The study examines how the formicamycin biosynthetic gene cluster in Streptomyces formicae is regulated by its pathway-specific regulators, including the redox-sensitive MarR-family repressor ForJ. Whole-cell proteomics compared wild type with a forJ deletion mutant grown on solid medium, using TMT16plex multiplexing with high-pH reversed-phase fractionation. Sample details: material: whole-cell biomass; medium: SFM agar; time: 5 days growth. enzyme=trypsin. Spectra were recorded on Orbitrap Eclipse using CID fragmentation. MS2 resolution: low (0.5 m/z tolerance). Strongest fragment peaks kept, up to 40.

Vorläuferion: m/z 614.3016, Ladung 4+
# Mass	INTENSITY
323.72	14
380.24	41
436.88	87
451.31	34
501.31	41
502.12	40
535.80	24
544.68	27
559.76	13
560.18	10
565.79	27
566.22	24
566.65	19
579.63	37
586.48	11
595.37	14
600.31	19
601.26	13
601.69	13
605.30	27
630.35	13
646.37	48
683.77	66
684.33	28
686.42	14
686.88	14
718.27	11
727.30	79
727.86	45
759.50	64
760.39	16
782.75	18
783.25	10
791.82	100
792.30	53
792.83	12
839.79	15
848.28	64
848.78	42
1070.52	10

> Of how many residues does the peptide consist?
It contains 19 residues.

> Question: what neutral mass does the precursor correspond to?
The value is 2453.177 Da, the product of (m/z − 1.00728) and 4.

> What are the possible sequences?
  (tmtpro)-VGQGLLESFSETC(cam)VHC(cam)NGR (confident)

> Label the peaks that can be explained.
683.77 = y11^2+; 727.30 = y12^2+; 791.82 = y13^2+; 848.28 = y14^2+; 646.37 = b4; 759.50 = b5; 1070.52 = b8-H2O; 760.39 = b5 isotope

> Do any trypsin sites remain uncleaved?
The peptide contains none.